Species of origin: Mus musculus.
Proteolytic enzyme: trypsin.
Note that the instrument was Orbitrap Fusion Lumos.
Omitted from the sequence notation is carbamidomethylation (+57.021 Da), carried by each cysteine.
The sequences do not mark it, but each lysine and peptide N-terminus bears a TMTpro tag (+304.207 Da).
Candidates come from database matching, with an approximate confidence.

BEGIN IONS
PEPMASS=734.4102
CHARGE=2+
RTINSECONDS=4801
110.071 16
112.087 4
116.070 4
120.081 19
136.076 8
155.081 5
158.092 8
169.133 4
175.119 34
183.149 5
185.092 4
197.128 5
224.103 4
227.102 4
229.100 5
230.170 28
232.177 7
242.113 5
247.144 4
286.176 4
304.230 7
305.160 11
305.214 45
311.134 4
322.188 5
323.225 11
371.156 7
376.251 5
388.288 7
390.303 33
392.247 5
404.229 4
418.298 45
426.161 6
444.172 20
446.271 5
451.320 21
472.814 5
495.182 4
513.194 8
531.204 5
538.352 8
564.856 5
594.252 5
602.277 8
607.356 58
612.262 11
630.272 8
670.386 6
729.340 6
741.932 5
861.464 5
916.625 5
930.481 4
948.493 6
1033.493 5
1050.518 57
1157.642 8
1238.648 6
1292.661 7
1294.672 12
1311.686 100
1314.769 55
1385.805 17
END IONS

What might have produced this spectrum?
LPGSSDSVVFR
Assignment confidence: firm

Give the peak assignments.
- y5, 607.356
- y10, 1050.518
- intact tag, 305.214
- b1, 418.298
- y1, 175.119
- a1, 390.303
- internal PGSSD, 444.172
- imm. F, 120.081
- y2-NH3, 305.160
- y1-NH3, 158.092
- b7, 948.493
- internal PGS, 242.113
- internal PGSSDS, 531.204
- y2, 322.188
- b6, 861.464
- y10-NH3, 1033.493
- y3-NH3, 404.229
- imm. R-NH3, 112.087
- b7-H2O, 930.481
- internal PGS-H2O, 224.103
- internal SVV, 286.176

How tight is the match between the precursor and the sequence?
Taking 734.4100 as the calculated m/z, the error equals +0.3 ppm.

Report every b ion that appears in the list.
b1, b6 and b7.

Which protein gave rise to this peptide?
Rho guanine nucleotide exchange factor 5 (Arhgef5, E9Q7D5), residues 1046 to 1056.

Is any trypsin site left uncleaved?
Missed cleavages: none.